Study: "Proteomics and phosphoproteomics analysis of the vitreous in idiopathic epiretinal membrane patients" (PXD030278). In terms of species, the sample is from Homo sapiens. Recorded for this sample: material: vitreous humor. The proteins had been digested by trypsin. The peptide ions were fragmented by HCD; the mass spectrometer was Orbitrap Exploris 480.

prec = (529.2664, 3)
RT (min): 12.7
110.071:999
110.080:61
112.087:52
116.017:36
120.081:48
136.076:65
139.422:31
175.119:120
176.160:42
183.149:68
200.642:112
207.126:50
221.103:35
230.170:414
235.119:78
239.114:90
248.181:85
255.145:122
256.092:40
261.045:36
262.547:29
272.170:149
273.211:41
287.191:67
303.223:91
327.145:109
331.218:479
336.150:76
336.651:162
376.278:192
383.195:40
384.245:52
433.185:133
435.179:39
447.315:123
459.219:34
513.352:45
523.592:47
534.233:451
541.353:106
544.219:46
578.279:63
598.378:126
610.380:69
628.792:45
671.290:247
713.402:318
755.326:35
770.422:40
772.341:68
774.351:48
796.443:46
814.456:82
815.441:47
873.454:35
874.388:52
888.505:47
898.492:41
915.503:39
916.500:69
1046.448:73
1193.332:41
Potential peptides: none found
Observed mass: 1584.777 Da